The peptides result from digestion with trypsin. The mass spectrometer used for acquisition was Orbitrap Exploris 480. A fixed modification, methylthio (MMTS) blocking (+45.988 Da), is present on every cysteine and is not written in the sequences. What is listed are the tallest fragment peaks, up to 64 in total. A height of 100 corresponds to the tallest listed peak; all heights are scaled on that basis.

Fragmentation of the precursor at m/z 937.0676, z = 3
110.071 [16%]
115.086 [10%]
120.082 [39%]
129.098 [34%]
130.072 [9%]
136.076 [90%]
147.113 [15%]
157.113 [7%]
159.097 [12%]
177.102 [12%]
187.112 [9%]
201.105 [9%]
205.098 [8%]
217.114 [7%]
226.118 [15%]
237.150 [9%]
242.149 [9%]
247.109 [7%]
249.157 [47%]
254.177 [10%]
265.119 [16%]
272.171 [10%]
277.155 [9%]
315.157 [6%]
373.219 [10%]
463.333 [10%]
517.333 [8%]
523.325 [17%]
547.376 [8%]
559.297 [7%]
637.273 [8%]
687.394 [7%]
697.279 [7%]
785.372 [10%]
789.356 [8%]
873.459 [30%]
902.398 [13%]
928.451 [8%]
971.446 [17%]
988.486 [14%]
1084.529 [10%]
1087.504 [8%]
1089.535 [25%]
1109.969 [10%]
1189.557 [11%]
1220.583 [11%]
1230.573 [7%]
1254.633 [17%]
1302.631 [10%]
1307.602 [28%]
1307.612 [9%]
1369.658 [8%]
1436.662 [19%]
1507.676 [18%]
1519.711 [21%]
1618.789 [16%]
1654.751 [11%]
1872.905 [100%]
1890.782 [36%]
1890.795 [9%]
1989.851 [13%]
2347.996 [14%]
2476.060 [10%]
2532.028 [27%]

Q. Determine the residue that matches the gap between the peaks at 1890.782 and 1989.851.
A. Here the gap is 99.069, a match for valine (V) with its residue mass of 99.068.

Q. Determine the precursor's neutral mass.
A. Mass (neutral) 2808.181 Da, computed as (m/z − 1.00728) × 3.

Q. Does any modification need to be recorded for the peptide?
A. Modifications to report: none.

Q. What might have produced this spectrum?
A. YLGGAEDNVSCFAESMTDGEKWTPR (firm, 99%)

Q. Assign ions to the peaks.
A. imm(F) (120.082) | imm(Y) (136.076) | y3^2+ (187.112) | a2 (249.157) | y2 (272.171) | b2 (277.155) | y3 (373.219) | y4 (559.297) | y5 (687.394) | y7 (873.459) | b9-NH3 (902.398) | y8-NH3 (971.446) | y8 (988.486) | y9 (1089.535) | y19^2+ (1109.969) | y10 (1220.583) | y11 (1307.602) | y12 (1436.662) | y13 (1507.676) | y14 (1654.751) | y16 (1890.782) | y17 (1989.851) | y20 (2347.996)